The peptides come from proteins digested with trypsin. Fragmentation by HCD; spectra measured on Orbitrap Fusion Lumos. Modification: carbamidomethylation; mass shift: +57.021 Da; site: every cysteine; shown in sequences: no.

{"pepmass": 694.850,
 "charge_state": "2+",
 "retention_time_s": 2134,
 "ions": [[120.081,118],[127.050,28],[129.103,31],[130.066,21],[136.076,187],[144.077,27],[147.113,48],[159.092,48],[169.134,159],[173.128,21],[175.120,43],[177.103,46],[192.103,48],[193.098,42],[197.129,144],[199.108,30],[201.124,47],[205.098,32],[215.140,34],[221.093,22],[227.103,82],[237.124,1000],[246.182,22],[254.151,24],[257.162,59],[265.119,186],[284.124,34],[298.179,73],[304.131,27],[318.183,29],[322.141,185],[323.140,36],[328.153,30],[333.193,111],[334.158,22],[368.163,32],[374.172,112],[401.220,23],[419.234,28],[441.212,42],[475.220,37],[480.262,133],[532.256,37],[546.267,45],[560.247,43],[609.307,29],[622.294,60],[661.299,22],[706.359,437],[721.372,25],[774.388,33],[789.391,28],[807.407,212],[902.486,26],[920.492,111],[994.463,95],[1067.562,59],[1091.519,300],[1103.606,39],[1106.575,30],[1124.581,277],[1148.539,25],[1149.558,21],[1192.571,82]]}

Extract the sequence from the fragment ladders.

Precursor record: m/z 694.850 | charge 2+ | neutral mass 1387.685 Da.

y series, C-terminal residue first, counted from water plus a proton (19.018):
y1 147.113: +128.095 = K
y2 333.193: +186.080 = W
y3 480.262: +147.069 = F
y4 609.307: +129.045 = E
y5 706.359: +97.052 = P
y6 807.407: +101.048 = T
y7 920.492: +113.085 = L/I
y8 1067.562: +147.070 = F
y9 1124.581: +57.019 = G
Last y ion to whole peptide (MH+): 264.11 = a gap, perhaps T + Y

b ladder from the N-terminus, baseline proton = 1.007:
b2 265.119: +264.112 = a gap, perhaps T + Y
b3 322.141: +57.022 = G

These singly charged ions give only part of the sequence: (264.112 Da)GFLTPEFWK. Any L could be I.

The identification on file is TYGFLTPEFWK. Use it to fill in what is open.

Gap 264.112 -> TY (264.111)
Calculated mass 1387.681 Da; observed 1387.685 Da.

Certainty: 99%
Ion assignments:
mz,ion
237.124,a2
706.359,y5
1124.581,y9
807.407,y6
136.076,imm(Y)
265.119,b2
322.141,b3
197.129,internal LT-18
480.262,y3
120.081,imm(F)
374.172,internal PEF
333.193,y2
920.492,y7
227.103,internal PE
1067.562,y8
147.113,y1
159.092,imm(W)
177.103,internal GF-28
193.098,internal YG-28
475.220,internal TPEF
215.140,internal LT
205.098,internal GF
368.163,internal YGF
129.103,y1-18
199.108,internal TP
1106.575,y9-18
328.153,internal TPE
609.307,y4
318.183,internal GFL
419.234,internal GFLT
789.391,y6-18
304.131,b3-18
902.486,y7-18
334.158,internal FW
221.093,internal YG